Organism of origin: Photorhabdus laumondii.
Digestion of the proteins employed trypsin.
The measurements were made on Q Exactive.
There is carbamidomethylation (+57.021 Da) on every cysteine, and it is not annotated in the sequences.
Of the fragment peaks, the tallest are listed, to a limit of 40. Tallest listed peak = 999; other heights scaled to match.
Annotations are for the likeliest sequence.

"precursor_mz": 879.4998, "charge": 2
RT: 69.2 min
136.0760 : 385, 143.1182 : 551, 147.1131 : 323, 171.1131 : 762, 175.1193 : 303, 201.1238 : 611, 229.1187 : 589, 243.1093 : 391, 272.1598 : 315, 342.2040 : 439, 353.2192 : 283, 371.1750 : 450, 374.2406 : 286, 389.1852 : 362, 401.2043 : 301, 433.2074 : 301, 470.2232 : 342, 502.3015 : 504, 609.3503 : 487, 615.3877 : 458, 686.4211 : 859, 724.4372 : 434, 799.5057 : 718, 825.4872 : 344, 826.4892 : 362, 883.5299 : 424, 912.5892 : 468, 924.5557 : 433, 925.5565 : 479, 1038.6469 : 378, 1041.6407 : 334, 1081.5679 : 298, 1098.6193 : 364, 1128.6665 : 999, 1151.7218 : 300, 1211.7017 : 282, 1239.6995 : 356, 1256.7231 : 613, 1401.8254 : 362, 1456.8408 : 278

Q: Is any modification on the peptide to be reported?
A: No modifications to list.

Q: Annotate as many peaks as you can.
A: y1 +K 147.1131, y3 +NL 374.2406, y4 +Q 502.3015, y5 +I 615.3877, y6 +A 686.4211, y7 +I 799.5057, y8 +I 912.5892, y9 +E 1041.6407, y10 +S 1128.6665, y13 +SLQ 1456.8408, b2 +AV 171.1131, b4 +MS 389.1852, b4-H2O 371.1750, a2 143.1182, internal-SL 201.1238, internal-QN 243.1093

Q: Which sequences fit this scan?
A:
- AVMSLQSEIIAIQNLK, 0.99

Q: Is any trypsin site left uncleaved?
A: None present.